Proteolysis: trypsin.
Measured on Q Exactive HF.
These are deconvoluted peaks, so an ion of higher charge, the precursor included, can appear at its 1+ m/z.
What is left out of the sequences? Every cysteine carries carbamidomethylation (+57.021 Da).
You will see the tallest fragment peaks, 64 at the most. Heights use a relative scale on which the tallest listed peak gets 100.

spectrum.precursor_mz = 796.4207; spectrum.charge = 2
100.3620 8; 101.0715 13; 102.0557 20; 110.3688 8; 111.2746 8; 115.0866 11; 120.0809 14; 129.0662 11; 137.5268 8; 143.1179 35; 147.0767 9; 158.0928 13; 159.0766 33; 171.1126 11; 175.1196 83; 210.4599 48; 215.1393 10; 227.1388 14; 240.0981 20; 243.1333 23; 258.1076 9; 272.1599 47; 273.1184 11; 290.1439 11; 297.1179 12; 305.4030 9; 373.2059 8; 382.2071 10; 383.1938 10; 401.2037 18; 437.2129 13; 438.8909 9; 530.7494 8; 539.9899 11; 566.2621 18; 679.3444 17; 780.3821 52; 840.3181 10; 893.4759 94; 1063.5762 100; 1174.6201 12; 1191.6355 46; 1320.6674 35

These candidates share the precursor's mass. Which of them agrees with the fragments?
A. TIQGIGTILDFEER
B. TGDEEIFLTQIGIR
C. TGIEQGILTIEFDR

TGIEQGILTIEFDR, choice C. The matched b and y ions number 2 for A, 2 for B and 13 for C.

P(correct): 0.99
Peak labels:
* 175.12 = y(1)
* 290.14 = y(2)
* 437.21 = y(3)
* 566.26 = y(4)
* 679.34 = y(5)
* 780.38 = y(6)
* 893.48 = y(7)
* 1063.58 = y(9)
* 1191.64 = y(10)
* 1320.67 = y(11)
* 159.08 = b(2)
* 272.16 = b(3)
* 401.20 = b(4)
* 158.09 = y(1)-NH3
* 273.12 = y(2)-NH3
* 1174.62 = y(10)-NH3
* 383.19 = b(4)-H2O
* 373.21 = a(4)
* 143.12 = int(GI-CO)
* 171.11 = int(GI)
* 215.14 = int(LT)
* 240.10 = int(EQ-H2O)
* 243.13 = int(IE)
* 258.11 = int(EQ)
* 101.07 = Q immonium
* 102.06 = E immonium
* 120.08 = F immonium